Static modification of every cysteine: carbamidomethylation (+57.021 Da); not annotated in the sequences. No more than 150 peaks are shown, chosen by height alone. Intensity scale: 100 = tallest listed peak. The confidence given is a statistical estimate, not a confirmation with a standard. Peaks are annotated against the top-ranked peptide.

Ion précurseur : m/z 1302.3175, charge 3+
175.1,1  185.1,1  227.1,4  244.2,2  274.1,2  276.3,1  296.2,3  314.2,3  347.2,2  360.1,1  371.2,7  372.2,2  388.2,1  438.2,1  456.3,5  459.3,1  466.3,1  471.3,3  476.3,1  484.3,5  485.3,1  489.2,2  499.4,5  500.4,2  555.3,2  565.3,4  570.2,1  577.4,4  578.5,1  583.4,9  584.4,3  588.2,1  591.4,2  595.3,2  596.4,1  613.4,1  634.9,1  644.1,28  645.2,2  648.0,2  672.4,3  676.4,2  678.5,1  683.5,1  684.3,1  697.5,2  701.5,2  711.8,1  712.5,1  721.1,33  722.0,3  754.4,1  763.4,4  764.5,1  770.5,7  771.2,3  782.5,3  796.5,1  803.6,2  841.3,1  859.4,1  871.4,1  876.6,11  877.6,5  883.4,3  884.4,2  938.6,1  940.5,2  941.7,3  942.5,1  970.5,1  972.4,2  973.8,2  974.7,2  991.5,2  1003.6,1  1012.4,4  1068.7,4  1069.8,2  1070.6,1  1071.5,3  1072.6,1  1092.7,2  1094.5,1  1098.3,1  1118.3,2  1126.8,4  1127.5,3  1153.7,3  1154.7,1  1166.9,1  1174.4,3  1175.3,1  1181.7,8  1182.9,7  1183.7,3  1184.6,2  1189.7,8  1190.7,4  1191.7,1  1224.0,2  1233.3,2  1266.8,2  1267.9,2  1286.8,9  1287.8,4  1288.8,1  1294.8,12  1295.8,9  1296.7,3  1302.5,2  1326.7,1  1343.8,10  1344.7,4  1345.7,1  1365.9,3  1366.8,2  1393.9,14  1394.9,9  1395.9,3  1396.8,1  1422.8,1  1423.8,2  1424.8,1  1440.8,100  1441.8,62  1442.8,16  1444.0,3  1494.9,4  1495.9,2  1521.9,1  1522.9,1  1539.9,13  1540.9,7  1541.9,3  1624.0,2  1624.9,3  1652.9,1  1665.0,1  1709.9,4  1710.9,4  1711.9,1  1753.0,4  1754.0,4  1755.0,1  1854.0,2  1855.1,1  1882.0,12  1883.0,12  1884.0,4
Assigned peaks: y5 = 577.4 | y6 = 676.4 | y7 = 763.4 | y8 = 876.6 | y9 = 991.5 | y10 = 1092.7 | y11 = 1189.7 | y12 = 1286.8 | y12²⁺ = 644.1 | y13 = 1343.8 | y13²⁺ = 672.4 | y14 = 1440.8 | y14²⁺ = 721.1 | y15 = 1539.9 | y17 = 1709.9 | b2 = 244.2 | b5 = 499.4 | b7 = 782.5 | b10 = 1068.7 | b11 = 1181.7 | b12 = 1294.8 | b12²⁺ = 648.0 | b13 = 1393.9 | b14 = 1494.9 | b15 = 1624.0 | b16 = 1753.0 | b17 = 1882.0 | b17²⁺ = 941.7 | b21²⁺ = 1126.8 | y14-NH3 = 1423.8 | b2-NH3 = 227.1 | a11 = 1153.7 | a12 = 1266.8 | a13 = 1365.9 | b5 M+1 = 500.4 | y5 M+1 = 578.5 | y7 M+1 = 764.5 | y8 M+1 = 877.6 | b10 M+1 = 1069.8 | b11 M+1 = 1182.9 | y11 M+1 = 1190.7 | y12 M+1 = 1287.8 | b12 M+1 = 1295.8 | y13 M+1 = 1344.7 | b13 M+1 = 1394.9 | y14-NH3 M+1 = 1424.8 | y14 M+1 = 1441.8 | b14 M+1 = 1495.9 | y15 M+1 = 1540.9 | b15 M+1 = 1624.9 | y17 M+1 = 1710.9 | b16 M+1 = 1754.0 | b17 M+1 = 1883.0
Candidate sequences: {"SRPSAPWTGQIIVTEEEPSEGIVPGPPTDLSVTEATR selected as M+1": "45%", "SRPSAPWTGQ(deam)IIVTEEEPSEGIVPGPPTDLSVTEATR": "5%"}
The 1 Da shift has two readings: isotope or deamidation.

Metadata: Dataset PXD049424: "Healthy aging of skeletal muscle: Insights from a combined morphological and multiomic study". Origin (species): Homo sapiens. The sample: material: skeletal muscle biopsy; clinical group: healthy (no neuromuscular disorder); extract: whole tissue protein lysate, tryptic digest. Proteins were subjected to digestion with trypsin. Acquired on Orbitrap Fusion Lumos with HCD. Low-resolution MS/MS; allow 0.5 m/z on fragment masses.